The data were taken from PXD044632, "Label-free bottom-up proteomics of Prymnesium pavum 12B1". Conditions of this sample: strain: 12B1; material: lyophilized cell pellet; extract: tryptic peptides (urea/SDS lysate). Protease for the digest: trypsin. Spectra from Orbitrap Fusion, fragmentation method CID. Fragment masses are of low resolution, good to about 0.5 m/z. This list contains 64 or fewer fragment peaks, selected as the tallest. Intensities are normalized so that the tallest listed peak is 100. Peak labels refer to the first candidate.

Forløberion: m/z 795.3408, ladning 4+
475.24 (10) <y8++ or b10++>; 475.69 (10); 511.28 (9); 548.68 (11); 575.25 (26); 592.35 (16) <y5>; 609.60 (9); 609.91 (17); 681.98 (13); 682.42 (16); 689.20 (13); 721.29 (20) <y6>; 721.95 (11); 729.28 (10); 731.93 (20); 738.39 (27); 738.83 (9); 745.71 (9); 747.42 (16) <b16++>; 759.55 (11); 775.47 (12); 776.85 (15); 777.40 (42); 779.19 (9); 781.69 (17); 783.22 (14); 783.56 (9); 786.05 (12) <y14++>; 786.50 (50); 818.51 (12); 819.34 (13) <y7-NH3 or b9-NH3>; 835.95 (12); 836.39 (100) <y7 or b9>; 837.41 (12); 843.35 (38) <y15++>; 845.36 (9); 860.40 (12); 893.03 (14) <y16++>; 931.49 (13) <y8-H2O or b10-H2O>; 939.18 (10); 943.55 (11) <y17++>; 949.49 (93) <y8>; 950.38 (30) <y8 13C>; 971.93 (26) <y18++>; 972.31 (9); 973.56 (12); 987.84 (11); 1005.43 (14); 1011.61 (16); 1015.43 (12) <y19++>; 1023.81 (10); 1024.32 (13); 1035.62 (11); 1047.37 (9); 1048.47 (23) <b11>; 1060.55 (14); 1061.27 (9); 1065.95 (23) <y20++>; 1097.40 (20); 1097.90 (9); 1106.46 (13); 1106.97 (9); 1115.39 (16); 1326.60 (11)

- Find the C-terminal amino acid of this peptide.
  Residue: lysine (K).

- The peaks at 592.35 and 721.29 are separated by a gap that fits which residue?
  A residue mass of 129.04, that of glutamate (E), matches the observed gap of 128.94.

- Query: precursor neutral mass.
  The m/z less the proton mass (1.00728), all multiplied by 4, is 3177.334 Da.

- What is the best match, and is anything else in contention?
  AGAC(cam)STC(cam)AGIVTSGTVDQSDGSFLDEDQMAK
Probability correct: 99%
Also possible: none

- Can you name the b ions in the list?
  b11 and b16.

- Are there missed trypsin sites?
  It has none.